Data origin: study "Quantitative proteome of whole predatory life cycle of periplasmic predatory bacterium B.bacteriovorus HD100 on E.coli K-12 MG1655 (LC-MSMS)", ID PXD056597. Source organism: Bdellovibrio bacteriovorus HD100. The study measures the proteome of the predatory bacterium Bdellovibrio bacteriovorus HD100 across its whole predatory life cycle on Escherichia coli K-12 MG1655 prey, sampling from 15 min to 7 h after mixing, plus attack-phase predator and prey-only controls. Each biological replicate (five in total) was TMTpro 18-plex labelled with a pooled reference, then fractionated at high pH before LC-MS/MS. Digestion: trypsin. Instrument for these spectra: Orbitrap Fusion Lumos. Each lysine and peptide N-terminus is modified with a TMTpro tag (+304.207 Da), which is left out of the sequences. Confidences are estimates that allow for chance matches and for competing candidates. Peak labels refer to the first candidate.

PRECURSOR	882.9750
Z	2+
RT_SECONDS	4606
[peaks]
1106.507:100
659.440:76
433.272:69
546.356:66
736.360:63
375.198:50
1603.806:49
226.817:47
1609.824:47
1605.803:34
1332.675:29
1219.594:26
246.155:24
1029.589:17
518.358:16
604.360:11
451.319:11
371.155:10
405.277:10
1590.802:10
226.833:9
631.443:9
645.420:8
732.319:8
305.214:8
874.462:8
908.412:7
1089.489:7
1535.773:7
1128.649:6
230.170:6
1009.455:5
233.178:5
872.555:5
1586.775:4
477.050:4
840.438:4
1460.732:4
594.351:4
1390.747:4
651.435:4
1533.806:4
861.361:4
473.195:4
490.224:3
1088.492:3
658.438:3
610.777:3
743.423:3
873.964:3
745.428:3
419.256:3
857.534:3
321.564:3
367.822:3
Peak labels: y2 +AR 246.155 | y3 +E 375.198 | y4 +D 490.224 | y6 +VF 736.360 | y8 +GD 908.412 | y9 +T 1009.455 | y10 +P 1106.507 | y11 +L 1219.594 | y12 +L 1332.675 | b1 +Q 433.272 | b2 +L 546.356 | b3 +L 659.440 | b5 +PT 857.534 | b7 +GD 1029.589 | b8 +V 1128.649 | b10 +FD 1390.747 | y4-NH3 473.195 | y10-H2O 1088.492 | y10-NH3 1089.489 | a1 405.277 | a2 518.358 | a3 631.443 | prec-H2O++ 873.964 | prec-NH3++ 874.462 | internal-PTGD 371.155 | whole tag 305.214
Top candidate: QLLPTGDVFDEAR (prob. 99%)
Mods: only the fixed ones | Theoretical neutral mass: 1763.9379 Da | Explained intensity: 67% | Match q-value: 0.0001 | Source protein: Glutamine-dependent NAD(+) synthetase (nadE, Q6MGT5) | Residues: 114-126 | Precursor neutral mass: 1763.935 Da | Residues whose order the peaks leave open: G6-D7, A12-R13